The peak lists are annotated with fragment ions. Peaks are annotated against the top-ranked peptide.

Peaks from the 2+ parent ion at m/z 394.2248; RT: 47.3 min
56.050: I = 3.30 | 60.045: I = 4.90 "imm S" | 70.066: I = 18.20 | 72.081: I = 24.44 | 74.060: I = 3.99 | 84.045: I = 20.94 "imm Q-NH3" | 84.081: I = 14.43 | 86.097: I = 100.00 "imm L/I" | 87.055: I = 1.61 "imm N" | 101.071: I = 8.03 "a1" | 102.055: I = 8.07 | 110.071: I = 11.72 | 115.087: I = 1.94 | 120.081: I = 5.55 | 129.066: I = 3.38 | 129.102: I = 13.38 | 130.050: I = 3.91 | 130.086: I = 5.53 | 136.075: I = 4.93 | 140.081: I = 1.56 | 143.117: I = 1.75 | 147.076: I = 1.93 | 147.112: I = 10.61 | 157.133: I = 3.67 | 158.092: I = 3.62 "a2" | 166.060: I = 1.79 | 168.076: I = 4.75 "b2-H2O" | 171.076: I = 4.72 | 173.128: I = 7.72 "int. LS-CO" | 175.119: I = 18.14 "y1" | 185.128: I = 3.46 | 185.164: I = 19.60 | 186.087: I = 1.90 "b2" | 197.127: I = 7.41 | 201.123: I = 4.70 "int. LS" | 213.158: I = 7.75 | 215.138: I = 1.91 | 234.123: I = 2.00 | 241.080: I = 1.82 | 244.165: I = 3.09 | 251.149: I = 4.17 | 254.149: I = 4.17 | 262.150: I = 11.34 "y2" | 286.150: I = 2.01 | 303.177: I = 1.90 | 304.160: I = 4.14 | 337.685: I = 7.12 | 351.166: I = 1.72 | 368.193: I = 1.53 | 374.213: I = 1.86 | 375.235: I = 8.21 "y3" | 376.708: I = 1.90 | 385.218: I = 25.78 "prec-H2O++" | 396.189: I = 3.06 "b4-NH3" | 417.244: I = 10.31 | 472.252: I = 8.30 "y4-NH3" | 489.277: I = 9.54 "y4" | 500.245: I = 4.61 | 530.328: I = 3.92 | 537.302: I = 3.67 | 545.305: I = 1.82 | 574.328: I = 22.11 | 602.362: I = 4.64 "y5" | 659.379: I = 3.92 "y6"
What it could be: {"QGLNLSR": 0.99}
Modified residues: none | Monoisotopic mass: 786.4348 Da | Mass error: +0.3 ppm | Matched intensity: 48% | Backbone bonds with an ion: 6 of 6 | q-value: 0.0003 | From protein: Oligopeptide transporter 1 (OPT1, P40897) | Taxon: Saccharomyces cerevisiae | Order not shown by the fragments: none

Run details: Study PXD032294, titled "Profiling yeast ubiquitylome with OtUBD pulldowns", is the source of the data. The sample was obtained from Saccharomyces cerevisiae. Sample details: material: whole cell lysate, affinity pulldown eluate; medium: YPD; time: mid-exponential phase. Protein cleavage by trypsin. Mass spectrometer: Q Exactive.